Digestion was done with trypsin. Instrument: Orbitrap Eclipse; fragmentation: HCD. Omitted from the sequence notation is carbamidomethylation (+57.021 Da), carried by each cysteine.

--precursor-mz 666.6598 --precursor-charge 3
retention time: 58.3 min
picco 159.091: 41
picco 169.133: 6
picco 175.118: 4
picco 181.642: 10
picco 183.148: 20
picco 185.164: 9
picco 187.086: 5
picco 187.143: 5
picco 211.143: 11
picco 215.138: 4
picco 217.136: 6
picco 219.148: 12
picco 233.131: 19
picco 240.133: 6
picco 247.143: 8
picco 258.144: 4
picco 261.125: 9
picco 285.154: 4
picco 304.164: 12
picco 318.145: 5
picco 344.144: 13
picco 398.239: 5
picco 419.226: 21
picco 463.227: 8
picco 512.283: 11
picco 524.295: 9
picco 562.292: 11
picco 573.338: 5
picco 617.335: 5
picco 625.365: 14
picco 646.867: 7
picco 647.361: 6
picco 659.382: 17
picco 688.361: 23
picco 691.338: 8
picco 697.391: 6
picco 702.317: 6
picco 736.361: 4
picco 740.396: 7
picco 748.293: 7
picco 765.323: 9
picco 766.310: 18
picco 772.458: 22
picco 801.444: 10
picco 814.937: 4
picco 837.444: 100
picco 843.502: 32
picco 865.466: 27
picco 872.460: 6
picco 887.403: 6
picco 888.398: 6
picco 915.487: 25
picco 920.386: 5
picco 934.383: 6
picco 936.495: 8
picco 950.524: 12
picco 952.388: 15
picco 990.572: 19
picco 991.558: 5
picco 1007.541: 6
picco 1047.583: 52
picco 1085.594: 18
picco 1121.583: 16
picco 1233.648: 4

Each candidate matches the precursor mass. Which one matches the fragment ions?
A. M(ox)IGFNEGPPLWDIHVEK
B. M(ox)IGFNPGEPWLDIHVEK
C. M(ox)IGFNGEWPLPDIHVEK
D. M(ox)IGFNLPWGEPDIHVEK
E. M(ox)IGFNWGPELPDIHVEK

Candidate C.

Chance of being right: 0.99
Assignments: imm W (159.09), internal PL-CO (183.15), internal PL (211.14), a2 (233.13), y2-H2O (258.14), b2 (261.13), b3 (318.15), y7++ (419.23), internal PDIH (463.23), y4 (512.28), y9++ (524.30), y10++ (617.34), y5 (625.37), internal PDIHVE (691.34), y6 (740.40), b7-NH3 (748.29), b7 (765.32), y7 (837.44), b8-CH4SO (887.40), b8-NH3 (934.38), y8 (950.52), y9 (1047.58), y10 (1233.65)